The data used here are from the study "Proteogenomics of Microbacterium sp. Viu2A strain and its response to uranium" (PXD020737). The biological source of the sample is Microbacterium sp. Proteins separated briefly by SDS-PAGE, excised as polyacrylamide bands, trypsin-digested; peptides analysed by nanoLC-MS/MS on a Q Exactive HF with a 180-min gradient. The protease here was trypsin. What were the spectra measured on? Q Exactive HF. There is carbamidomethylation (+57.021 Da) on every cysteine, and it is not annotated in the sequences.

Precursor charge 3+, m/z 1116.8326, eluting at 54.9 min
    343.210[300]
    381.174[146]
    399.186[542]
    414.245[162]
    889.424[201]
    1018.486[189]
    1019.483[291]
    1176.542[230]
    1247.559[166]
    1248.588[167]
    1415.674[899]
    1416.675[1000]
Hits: {"M(+15.99)ENLSETQNDQSAPTAEAPAASAESATESAPAR": 0.60}
Precursor neutral mass: 3347.476 Da
Peaks accounted for: y3 at 343.210; y4 at 414.245; y9 at 889.424; y10 at 1018.486; y12 at 1176.542; y15 at 1415.674; int(PTAE) at 399.186; y15 isotope at 1416.675